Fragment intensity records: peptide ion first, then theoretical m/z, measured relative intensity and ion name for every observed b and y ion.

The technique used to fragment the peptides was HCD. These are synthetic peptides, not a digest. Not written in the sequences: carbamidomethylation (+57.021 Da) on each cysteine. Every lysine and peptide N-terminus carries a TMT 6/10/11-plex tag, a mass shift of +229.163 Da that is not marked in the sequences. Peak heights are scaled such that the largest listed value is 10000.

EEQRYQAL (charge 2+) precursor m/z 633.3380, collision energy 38
132.102   3928 = y1,
203.139   3572 = y2,
359.213   6606 = b1,
386.711   9644 = b4++,
468.243   2500 = b5++,
488.255   10000 = b2,
532.272   7500 = b6++,
567.791   3928 = b7++,
616.314   6787 = b3,
650.362   2142 = y5,
772.415   1071 = b4,
778.421   7144 = y6,
907.463   4285 = y7,
935.478   1071 = b5

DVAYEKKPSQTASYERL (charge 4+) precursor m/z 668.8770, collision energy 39
132.102   300 = y1,
288.203   1400 = y2,
345.197   3201 = b1,
417.246   100 = y3,
444.266   1600 = b2,
507.980   1300 = b7+++,
515.303   1899 = b3,
540.331   100 = b8+++,
569.341   500 = b9+++,
580.309   200 = y4,
582.837   800 = b6++,
612.027   1100 = b10+++,
622.700   300 = y12+++,
645.710   1100 = b11+++,
667.341   700 = y5,
669.389   10000 = b12+++,
678.366   900 = b4,
698.400   1500 = b13+++,
720.068   200 = y14+++,
738.378   500 = y6,
743.747   700 = y15+++,
752.754   200 = b14+++,
754.917   300 = y11++,
761.466   300 = b7++,
776.770   500 = y16+++,
795.768   1500 = b15+++,
807.409   900 = b5,
967.484   300 = y8,
1054.516   400 = y9,
1151.569   2100 = y10

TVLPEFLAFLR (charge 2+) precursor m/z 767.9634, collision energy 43
175.119   7900 = y1,
288.203   1100 = y2,
331.218   9800 = b1,
430.286   10000 = b2,
435.271   1000 = y3,
496.782   100 = y8++,
506.309   1100 = y4,
543.370   8599 = b3,
619.393   700 = y5,
640.423   200 = b4,
766.461   2800 = y6,
769.466   5601 = b5,
895.504   400 = y7,
916.534   3201 = b6,
992.556   4399 = y8,
1029.618   700 = b7,
1100.655   800 = b8,
1105.641   1500 = y9,
1204.709   1000 = y10

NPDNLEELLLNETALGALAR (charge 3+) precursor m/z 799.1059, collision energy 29
175.119   2400 = y1,
246.156   1200 = y2,
344.213   800 = b1,
359.240   800 = y3,
430.277   800 = y4,
487.299   4399 = y5,
556.293   400 = b3,
600.383   3201 = y6,
670.336   2800 = b4,
671.420   1600 = y7,
772.468   3999 = y8,
783.420   3999 = b5,
901.510   2800 = y9,
912.462   2800 = b6,
1015.553   7998 = y10,
1041.505   10000 = b7,
1128.637   4399 = y11,
1154.589   4399 = b8,
1267.673   2800 = b9

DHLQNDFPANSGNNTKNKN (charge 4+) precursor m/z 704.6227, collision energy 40
241.632   1200 = b2++,
298.174   800 = b3++,
345.197   3501 = b1,
362.203   3799 = b4++,
419.224   1600 = b5++,
476.738   7598 = b6++,
482.256   10000 = b2,
490.319   500 = y2,
531.837   500 = y5++,
550.272   200 = b7++,
572.985   200 = y12+++,
588.859   400 = y6++,
595.340   4199 = b3,
604.362   700 = y3,
645.880   300 = y7++,
674.391   800 = y8++,
717.907   1200 = y9++,
723.399   1000 = b4,
774.928   1100 = y10++,
810.447   1100 = y11++,
837.442   300 = b5,
858.973   1801 = y12++,
932.508   100 = y13++,
952.469   1400 = b6,
961.620   200 = y4,
1062.667   100 = y5,
1099.537   300 = b7,
1176.710   100 = y6,
1525.723   100 = b12

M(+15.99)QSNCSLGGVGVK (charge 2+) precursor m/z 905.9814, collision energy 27
376.276   10000 = y1,
377.206   2700 = b1,
475.344   1500 = y2,
505.264   1400 = b2,
532.366   8501 = y3,
592.296   1000 = b3,
631.434   1400 = y4,
688.456   2100 = y5,
706.339   1000 = b4,
745.477   5698 = y6,
858.561   1600 = y7,
945.593   2000 = y8,
953.402   1000 = b6,
1066.486   1700 = b7,
1105.624   1200 = y9,
1123.507   800 = b8,
1180.529   900 = b9,
1219.667   1500 = y10,
1279.597   2200 = b10,
1306.699   2000 = y11,
1336.619   800 = b11,
1434.757   1899 = y12,
1435.687   2700 = b12

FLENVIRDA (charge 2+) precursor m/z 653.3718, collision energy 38
205.082   1000 = y2,
361.183   1400 = y3,
377.239   5898 = b1,
474.267   700 = y4,
490.323   2700 = b2,
551.335   3701 = b7++,
573.336   2100 = y5,
608.848   2600 = b8++,
619.365   4800 = b3,
687.378   3501 = y6,
733.408   10000 = b4,
816.421   2400 = y7,
832.477   6802 = b5,
929.505   3501 = y8,
945.561   1899 = b6